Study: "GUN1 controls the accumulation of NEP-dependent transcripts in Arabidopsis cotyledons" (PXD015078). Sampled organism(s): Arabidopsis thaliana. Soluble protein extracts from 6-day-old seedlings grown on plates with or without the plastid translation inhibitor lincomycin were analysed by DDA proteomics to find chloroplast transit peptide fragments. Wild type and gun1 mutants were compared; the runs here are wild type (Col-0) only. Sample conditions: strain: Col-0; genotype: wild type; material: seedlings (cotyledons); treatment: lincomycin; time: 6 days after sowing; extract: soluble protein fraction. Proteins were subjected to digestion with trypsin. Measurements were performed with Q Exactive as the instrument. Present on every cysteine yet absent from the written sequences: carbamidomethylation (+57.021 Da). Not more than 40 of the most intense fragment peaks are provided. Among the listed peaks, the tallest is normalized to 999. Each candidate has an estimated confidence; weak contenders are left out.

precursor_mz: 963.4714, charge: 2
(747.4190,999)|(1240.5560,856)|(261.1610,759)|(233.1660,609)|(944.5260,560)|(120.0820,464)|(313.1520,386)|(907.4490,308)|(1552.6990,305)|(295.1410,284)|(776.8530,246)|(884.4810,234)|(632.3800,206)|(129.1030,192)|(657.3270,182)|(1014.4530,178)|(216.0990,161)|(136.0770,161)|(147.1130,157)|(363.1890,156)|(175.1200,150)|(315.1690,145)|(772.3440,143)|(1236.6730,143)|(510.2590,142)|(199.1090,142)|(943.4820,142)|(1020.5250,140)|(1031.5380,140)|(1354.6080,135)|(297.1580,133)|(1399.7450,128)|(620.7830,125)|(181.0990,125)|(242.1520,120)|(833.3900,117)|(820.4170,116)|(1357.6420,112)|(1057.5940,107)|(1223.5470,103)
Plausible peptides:
  LFLPTNPENQDFFSEK | 0.99
Modifications: none
Backbone bonds with an ion: 9 of 15
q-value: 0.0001
Measured neutral mass: 1924.928 Da
Residues the ladder does not order: L1-F2, P4-T5, P7-E8, N9-D11, S14-E15
Fragment annotation: 120.0820 (immonium F); 129.1030 (y1-H2O); 147.1130 (y1); 181.0990 (int. PT-H2O); 199.1090 (int. PT); 216.0990 (int. TN); 233.1660 (a2); 261.1610 (b2); 295.1410 (int. PTN-H2O); 313.1520 (int. PTN); 363.1890 (y3); 510.2590 (y4); 620.7830 (y10^2); 657.3270 (y5); 776.8530 (y13^2); 833.3900 (y14^2); 1014.4530 (y8); 1240.5560 (y10); 1354.6080 (y11); 1552.6990 (y13)